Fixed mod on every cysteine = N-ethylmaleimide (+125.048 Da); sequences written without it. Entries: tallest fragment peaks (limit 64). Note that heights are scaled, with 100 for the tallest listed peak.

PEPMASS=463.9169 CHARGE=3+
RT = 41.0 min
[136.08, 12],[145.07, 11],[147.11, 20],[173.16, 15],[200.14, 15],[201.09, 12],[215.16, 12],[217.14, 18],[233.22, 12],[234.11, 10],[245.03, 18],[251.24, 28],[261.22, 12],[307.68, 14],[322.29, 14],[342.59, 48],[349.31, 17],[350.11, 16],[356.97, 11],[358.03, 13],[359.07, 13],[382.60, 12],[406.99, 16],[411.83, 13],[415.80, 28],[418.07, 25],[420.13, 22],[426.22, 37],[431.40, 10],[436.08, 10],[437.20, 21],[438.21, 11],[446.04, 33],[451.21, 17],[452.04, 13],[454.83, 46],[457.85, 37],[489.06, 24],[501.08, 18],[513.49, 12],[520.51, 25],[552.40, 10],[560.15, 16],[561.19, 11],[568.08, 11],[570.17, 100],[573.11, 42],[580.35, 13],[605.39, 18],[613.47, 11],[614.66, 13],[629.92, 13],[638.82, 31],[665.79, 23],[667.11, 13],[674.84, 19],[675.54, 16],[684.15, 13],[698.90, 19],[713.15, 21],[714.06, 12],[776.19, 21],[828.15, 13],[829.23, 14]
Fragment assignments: y3 +GWR 418.07, y4 +A 489.06, y5 +A 560.15, y7 +TD 776.19, y9+++ +HL 342.59, y10++ +L 570.17, y11++ +H 638.82, y11+++ 426.22, b4 501.08, b4++ 251.24, b5++ +L 307.68, b6++ +T 358.03, b7++ +D 415.80, b8++ +A 451.21, p-H2O+++ 457.85
Peptide: LHLHLTDAAGWR
Confidence: 0.99
Share of listed intensity explained: 37%
Bonds covered: 9 of 11
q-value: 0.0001
Residues whose order the peaks leave open: G10-R12

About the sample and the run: The digesting enzyme was trypsin. Which instrument and fragmentation? Orbitrap Fusion Lumos and HCD. Fragment masses are of low resolution, good to about 0.5 m/z.